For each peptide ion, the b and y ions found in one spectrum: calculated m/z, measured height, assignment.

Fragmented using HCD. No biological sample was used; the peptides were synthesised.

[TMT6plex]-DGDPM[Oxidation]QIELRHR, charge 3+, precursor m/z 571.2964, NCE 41
175.119 43 y1+
291.185 10 y4++
312.178 10 y2+
345.197 8 b1+
355.706 1 y5++
402.219 6 b2+
412.248 2 y6++
476.278 4 y7++
517.246 100 b3+
581.363 4 y4+
598.322 3 y9++
614.298 9 b4+
710.406 3 y5+
823.490 2 y6+

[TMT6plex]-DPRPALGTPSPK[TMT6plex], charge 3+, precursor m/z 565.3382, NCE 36
237.168 2 y2++
299.679 3 b3++
329.210 3 y4++
345.197 72 b1+
376.276 2 y1+
473.328 14 y2+
519.301 2 b8++
560.361 3 y3+
598.351 1 b3+
611.343 2 b10++
657.413 12 y4+
675.409 100 y11++
758.461 1 y5+
815.482 3 y6+
1096.656 4 y9+

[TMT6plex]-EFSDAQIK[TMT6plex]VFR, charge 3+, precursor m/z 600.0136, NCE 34
175.119 20 y1+
322.187 2 y2+
359.213 9 b1+
389.760 2 y4++
421.256 2 y3+
446.303 2 y5++
506.281 3 b2+
510.332 2 y6++
545.850 100 y7++
593.313 2 b3+
603.364 2 y8++
646.880 3 y9++
689.393 13 b8++
708.340 33 b4+
720.414 9 y10++
738.927 9 b9++
778.514 1 y4+
779.377 3 b5+
812.461 10 b10++
907.436 4 b6+

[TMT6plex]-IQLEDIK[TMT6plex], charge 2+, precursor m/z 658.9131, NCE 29
343.254 41 b1+
376.276 21 y1+
471.313 24 b2+
489.360 97 y2+
584.397 15 b3+
604.387 16 y3+
713.440 14 b4+
733.429 15 y4+
828.466 100 b5+
846.513 26 y5+
941.551 13 b6+
974.572 40 y6+

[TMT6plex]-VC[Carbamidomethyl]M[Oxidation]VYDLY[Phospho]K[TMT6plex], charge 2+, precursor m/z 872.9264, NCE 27
329.239 60 b1+
376.276 30 y1+
489.269 20 b2+
619.305 21 y2+
636.305 13 b3+
708.811 5 y8++
732.389 100 y3+
735.373 24 b4+
847.416 33 y4+
898.436 17 b5+
1010.480 32 y5+
1013.463 54 b6+
1109.548 12 y6+
1126.547 7 b7+
1256.583 3 y7+
1416.614 11 y8+

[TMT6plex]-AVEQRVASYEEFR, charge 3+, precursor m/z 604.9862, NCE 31
175.119 16 y1+
301.207 4 b1+
322.187 56 y2+
400.276 7 b2+
407.243 14 b5++
451.230 6 y3+
456.777 2 b6++
492.295 2 b7++
529.318 38 b3+
535.811 3 b8++
580.273 3 y4+
617.343 6 b9++
642.820 69 y10++
657.377 2 b4+
681.864 25 b10++
743.336 3 y5+
746.386 100 b11++
756.876 4 y12++
819.920 12 b12++
901.405 13 y7+
1000.473 9 y8+

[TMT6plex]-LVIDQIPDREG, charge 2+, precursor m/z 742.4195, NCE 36
343.254 100 b1+
361.183 98 y3+
442.323 61 b2+
476.210 5 y4+
555.407 21 b3+
573.263 38 y5+
640.382 10 b9++
670.434 92 b4+
686.347 8 y6+
704.904 4 b10++
798.492 53 b5+
814.405 81 y7+
911.576 25 b6+
929.432 12 y8+
1042.516 18 y9+
1123.656 8 b8+
1141.585 24 y10+

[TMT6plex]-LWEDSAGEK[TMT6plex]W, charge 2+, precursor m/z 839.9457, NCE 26
343.254 62 b1+
529.334 19 b2+
562.355 35 y2+
658.376 26 b3+
737.901 79 b9++
748.419 23 y4+
773.403 90 b4+
819.456 17 y5+
860.435 9 b5+
906.488 100 y6+
931.472 14 b6+
1021.515 32 y7+
1117.536 19 b8+
1150.558 24 y8+
1336.637 52 y9+

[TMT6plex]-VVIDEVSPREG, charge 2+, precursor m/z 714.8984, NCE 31
329.239 76 b1+
428.307 46 b2+
458.236 21 y4+
541.391 21 b3+
545.268 13 y5+
612.861 23 b9++
644.336 45 y6+
656.418 100 b4+
677.382 16 b10++
773.379 93 y7+
785.461 44 b5+
884.529 19 b6+
888.406 17 y8+
971.561 32 b7+
1001.490 24 y9+
1100.558 40 y10+

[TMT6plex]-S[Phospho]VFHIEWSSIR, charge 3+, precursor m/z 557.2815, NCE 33
175.119 15 y1+
288.203 2 y2+
324.677 1 y5++
375.235 6 y3+
390.686 100 b4++
397.169 6 b1+
445.740 2 y7++
447.228 13 b5++
462.267 24 y4+
496.237 2 b2+
511.749 30 b6++
514.270 16 y8++
587.804 2 y9++
604.789 5 b7++
643.305 31 b3+
648.346 53 y5+
777.389 71 y6+
780.364 13 b4+
890.473 31 y7+
1027.532 1 y8+